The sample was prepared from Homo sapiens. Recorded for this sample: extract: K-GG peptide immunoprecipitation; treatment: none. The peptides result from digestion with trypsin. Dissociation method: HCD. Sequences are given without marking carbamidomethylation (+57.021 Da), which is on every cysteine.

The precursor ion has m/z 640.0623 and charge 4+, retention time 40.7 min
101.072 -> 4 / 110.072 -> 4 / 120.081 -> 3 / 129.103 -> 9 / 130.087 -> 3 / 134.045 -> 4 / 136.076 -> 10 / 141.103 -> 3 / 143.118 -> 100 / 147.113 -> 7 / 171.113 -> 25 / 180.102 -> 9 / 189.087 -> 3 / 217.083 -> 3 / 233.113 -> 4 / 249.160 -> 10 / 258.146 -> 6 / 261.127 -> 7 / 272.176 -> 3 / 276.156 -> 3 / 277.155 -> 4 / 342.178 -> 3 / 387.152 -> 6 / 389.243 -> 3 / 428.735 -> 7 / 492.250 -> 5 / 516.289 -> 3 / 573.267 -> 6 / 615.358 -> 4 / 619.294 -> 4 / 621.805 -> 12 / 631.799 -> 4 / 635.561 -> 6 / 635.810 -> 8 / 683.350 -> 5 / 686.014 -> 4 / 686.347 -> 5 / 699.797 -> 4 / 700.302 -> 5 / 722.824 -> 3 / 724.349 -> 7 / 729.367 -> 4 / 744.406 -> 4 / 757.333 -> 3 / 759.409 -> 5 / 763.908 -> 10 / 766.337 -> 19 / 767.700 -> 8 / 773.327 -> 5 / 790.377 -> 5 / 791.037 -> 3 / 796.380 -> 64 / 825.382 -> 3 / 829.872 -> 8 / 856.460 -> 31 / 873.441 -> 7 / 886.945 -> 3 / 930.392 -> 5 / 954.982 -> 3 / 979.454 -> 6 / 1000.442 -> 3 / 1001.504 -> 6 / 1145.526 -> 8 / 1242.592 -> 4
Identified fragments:
110.07	immonium H
120.08	immonium F
129.10	y1-H2O
130.09	y1-NH3
143.12	a2
147.11	y1
171.11	b2
189.09	int(SE-CO)
217.08	int(SE)
258.15	b3
276.16	y2
387.15	int(PSSD)
389.24	y3
428.74	y7^2
621.81	y11^2
635.56	prec-H2O^4
635.81	prec-NH3^4
686.01	y18^3
686.35	y18^3 M+1
724.35	y19^3
729.37	y13^2
759.41	y6
796.38	y21^3
856.46	y7
954.98	y17^2
1242.59	y11
Rank 1: GLSEDFHAKDSKPSSDPPCIIEK, confident, 99%
Modifications: only the fixed ones | Calculated mass: 2556.2166 Da | Matched intensity: 62% | Bond coverage: 12 of 22 | Source protein: Retinoblastoma-like protein 2 (RBL2, Q08999) | Residues: 256-278